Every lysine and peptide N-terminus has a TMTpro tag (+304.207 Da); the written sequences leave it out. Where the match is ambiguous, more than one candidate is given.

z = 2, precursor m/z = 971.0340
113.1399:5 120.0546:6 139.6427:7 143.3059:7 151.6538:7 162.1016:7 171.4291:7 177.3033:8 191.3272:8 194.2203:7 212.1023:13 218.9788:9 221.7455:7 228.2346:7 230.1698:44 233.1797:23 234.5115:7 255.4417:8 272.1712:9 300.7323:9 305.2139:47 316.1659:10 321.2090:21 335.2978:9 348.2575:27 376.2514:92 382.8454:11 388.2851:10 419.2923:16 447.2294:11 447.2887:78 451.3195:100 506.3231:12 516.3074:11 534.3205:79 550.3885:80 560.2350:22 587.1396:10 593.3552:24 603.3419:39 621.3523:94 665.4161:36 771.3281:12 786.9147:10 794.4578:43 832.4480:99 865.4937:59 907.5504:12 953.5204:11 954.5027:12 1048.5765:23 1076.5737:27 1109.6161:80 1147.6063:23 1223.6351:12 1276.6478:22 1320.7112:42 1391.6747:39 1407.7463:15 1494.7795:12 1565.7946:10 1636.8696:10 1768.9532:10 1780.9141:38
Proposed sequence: AASSPNPFAEDVK
Match confidence: very high
Molecular formula: C74[13C]14H139N17[15N]4O27
Calculated monoisotopic mass: 1940.0500 Da
Intensity explained: 76%
Protein: All-trans-retinol 13,14-reductase (Retsat, Q64FW2)
Location: 25-37
Measured neutral mass: 1940.053 Da
Interpreted peaks:
y1 451.3195
y2 550.3885
y3 665.4161
y4 794.4578
y5 865.4937
y7 1109.6161
y9 1320.7112
y10 1407.7463
y11 1494.7795
b1 376.2514
b2 447.2887
b3 534.3205
b4 621.3523
b6 832.4480
b8 1076.5737
b9 1147.6063
b10 1276.6478
b11 1391.6747
b3-18 516.3074
b4-18 603.3419
a1 348.2575
a2 419.2923
a3 506.3231
a4 593.3552
a8 1048.5765
int PN 212.1023
int PFA 316.1659
int PFAED 560.2350
whole tag 305.2139

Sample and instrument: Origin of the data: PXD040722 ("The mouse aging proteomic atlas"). The sample was prepared from Mus musculus. Recorded for this sample: strain: C57BL/6J; genotype: wild type; mixed in run: ages 6, 15, 24 and 30 months. The digestion used trypsin. Run on Orbitrap Fusion Lumos.